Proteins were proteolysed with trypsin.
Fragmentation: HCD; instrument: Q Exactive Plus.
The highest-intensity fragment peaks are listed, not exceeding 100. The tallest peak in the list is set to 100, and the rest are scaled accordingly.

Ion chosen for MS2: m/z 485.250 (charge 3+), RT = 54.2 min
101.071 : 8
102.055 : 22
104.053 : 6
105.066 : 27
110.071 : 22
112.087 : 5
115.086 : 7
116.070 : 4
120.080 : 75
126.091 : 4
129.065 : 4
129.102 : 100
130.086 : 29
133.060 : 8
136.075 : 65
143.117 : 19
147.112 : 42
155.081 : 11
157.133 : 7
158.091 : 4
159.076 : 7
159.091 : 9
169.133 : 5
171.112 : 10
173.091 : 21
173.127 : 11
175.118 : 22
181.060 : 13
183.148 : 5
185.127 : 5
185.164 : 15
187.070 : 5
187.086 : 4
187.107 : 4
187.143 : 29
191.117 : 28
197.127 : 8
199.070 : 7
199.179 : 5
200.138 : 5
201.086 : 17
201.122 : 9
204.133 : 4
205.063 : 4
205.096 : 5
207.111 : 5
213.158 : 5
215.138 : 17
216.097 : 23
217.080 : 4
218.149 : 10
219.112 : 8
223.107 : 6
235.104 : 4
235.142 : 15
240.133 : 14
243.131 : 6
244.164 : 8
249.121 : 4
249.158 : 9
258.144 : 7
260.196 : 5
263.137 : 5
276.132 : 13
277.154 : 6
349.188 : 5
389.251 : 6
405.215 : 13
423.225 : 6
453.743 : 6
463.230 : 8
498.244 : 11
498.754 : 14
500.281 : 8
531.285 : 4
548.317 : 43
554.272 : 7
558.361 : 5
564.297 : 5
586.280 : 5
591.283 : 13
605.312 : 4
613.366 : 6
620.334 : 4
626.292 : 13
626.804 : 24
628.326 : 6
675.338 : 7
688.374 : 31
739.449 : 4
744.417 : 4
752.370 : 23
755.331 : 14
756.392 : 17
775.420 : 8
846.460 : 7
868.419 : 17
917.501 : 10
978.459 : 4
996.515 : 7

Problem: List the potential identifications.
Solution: SQIEKLEYNMAK
Confidence: confident, 99%

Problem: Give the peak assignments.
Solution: 147.112 [y1], 218.149 [y2], 349.188 [y3], 463.230 [y4], 626.292 [y5], 755.331 [y6], 868.419 [y7], 996.515 [y8], 216.097 [b2], 129.102 [y1-H2O], 130.086 [y1-NH3], 200.138 [y2-H2O], 201.122 [y2-NH3], 554.272 [y9-H2O^2], 675.338 [y11-NH3^2], 199.070 [b2-NH3], 101.071 [Q immonium], 102.055 [E immonium], 104.053 [M immonium], 136.075 [Y immonium]

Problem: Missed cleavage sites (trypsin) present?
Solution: Yes; the enzyme missed 1, after K5.